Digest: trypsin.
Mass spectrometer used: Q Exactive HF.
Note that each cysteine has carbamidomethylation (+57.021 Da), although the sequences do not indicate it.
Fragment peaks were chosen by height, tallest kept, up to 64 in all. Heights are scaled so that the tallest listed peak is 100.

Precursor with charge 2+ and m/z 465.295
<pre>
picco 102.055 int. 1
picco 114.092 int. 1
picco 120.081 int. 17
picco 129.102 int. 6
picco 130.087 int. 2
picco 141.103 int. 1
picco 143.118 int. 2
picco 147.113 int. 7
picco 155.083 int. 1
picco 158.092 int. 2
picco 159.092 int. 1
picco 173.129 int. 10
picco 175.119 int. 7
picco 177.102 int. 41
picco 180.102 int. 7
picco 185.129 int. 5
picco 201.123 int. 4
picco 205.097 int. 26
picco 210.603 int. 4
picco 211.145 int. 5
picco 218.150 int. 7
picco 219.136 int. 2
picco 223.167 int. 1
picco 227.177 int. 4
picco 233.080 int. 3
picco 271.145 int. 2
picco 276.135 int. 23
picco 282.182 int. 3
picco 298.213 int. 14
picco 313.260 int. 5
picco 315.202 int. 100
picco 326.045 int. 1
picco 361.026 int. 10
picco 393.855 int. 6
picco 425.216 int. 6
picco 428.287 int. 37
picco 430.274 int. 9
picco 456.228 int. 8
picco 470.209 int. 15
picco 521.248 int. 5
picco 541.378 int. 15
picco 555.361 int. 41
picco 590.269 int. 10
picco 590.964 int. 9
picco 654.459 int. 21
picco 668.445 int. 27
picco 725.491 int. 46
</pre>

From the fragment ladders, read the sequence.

With m/z 465.295 and charge 2+, the precursor has a neutral mass of 928.575 Da.

y series (read from the C-terminus; start 19.018, water plus a proton):
y1 147.113: +128.095 = K
y2 218.150: +71.037 = A
y3 315.202: +97.052 = P
y4 428.287: +113.085 = L/I
y5 541.378: +113.091 = L/I
y6 654.459: +113.081 = L/I
y7 725.491: +71.032 = A
Difference between MH+ and the last y ion: 204.09 = perhaps F + G (order unknown)

b series, N-terminal end first, starting from the mass of a proton (1.007):
b2 205.097: +204.090 = perhaps F + G (order unknown)
b3 276.135: +71.038 = A

That gives (204.090 Da)ALLLPAK; these steps do not settle the rest. I and L are not distinguished.

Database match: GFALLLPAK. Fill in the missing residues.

The gap of 204.090 is GF, calculated 204.090.
Total: 928.575 Da calculated, 928.575 Da from the precursor.

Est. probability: 99%
What each peak is: immonium F 120.081; y1-18 129.102; y1-17 130.087; y1 147.113; a2 177.102; internal AL 185.129; y2-17 201.123; b2 205.097; internal LP 211.145; y2 218.150; internal LL 227.177; b3 276.135; internal LPA 282.182; internal ALL 298.213; y3 315.202; y4 428.287; y5 541.378; y6 654.459; y7 725.491